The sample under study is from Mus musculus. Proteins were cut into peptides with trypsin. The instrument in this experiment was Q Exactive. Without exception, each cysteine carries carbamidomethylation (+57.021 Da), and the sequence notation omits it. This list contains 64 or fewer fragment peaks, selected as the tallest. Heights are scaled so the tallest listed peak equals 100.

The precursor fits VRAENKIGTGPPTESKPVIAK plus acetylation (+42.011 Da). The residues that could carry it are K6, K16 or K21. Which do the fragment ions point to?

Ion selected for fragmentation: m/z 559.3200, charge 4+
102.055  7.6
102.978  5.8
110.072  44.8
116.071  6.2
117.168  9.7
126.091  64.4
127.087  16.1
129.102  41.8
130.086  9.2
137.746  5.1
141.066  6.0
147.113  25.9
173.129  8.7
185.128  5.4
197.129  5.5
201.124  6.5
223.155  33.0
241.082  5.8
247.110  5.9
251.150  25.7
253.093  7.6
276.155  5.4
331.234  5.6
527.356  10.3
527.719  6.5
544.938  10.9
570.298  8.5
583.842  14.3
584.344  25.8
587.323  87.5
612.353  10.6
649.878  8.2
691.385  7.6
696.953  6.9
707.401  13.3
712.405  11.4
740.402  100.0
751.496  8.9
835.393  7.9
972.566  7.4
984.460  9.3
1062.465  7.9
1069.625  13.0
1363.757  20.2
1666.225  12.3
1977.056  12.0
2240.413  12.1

The modification is assigned to K6: VRAENK(ac)IGTGPPTESKPVIAK. y(11) 2+ at 583.842, b(6) at 740.402 and y(10) at 1069.625 will fit K6 but will not fit K16. K6, not K21, is consistent with y(1) at 147.113, y(11) 2+ at 583.842 and b(6) at 740.402.

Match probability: 90%
Annotation: 102.055 [immonium E] | 126.091 [immonium K(ac)-NH3] | 129.102 [y(1)-H2O] | 130.086 [y(1)-NH3] | 147.113 [y(1)] | 201.124 [y(2)-NH3] | 331.234 [y(3)] | 527.356 [y(5)] | 570.298 [b(5)] | 583.842 [y(11) 2+] | 612.353 [y(12) 2+] | 691.385 [y(14) 2+] | 712.405 [y(20) 3+] | 740.402 [b(6)] | 972.566 [y(9)] | 1069.625 [y(10)]